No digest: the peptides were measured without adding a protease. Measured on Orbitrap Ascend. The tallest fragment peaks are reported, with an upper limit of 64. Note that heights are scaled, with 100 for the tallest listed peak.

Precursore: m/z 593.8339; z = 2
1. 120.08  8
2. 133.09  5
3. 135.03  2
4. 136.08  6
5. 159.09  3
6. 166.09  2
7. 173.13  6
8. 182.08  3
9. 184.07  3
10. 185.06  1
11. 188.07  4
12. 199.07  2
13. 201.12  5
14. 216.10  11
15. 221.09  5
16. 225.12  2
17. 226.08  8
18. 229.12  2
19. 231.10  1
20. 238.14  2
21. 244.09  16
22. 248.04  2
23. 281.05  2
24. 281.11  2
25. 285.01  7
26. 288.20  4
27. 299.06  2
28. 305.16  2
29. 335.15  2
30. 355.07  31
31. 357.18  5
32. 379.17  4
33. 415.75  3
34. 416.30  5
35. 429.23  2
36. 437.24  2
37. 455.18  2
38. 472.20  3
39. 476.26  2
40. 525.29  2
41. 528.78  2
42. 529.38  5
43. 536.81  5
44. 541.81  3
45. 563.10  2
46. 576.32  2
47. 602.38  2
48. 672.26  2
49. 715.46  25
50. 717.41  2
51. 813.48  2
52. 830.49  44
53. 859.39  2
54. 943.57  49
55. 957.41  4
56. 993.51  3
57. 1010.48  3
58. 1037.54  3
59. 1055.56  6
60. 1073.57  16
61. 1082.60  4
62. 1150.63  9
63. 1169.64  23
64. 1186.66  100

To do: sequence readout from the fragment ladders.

Neutral mass 1185.653 Da (precursor m/z 593.8339, 2+).

y ladder as read from the C-terminus, with water plus a proton (19.018) as the base:
y2 288.20: +269.18 = a gap that could be L/I + R
y3 416.30: +128.10 = K
y4 529.38: +113.08 = L/I
y5 715.46: +186.08 = W
y6 830.49: +115.03 = D
y7 943.57: +113.08 = L/I
Subtract the last y ion from the whole peptide (MH+): 243.09 = a gap that could be D + Q, or E + N, or G + W

In the b series, reading runs from the N-terminus and begins at a proton (1.007):
b2 244.09: +243.08 = a gap that could be D + Q, or E + N, or G + W
b3 357.18: +113.09 = L/I
b4 472.20: +115.02 = D
b ion 1055.56: +583.36 = an open gap
Remaining mass between the last b ion and MH+ - H2O: 113.09 = L/I

Given the precursor mass, the b ion at 1055.56 and the y ion at 288.20 break bonds that are 156.09 apart: R

What the steps support is <243.08>LDWLKRL; they leave the rest open. Each L may be isoleucine.

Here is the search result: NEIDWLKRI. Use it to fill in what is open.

243.08 = NE (calculated 243.086)
Its calculated mass is 1185.651 Da, and the precursor gives 1185.653.

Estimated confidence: near certain, 99%
Annotated peaks:
imm. W: 159.09
a2: 216.10
b2-H2O: 226.08
b2: 244.09
y2: 288.20
b3: 357.18
y6(2+): 415.75
y3: 416.30
b4-NH3: 455.18
b4: 472.20
y4: 529.38
y8(2+): 536.81
y5: 715.46
y6: 830.49
y7: 943.57
b8: 1055.56
precursor: 1186.66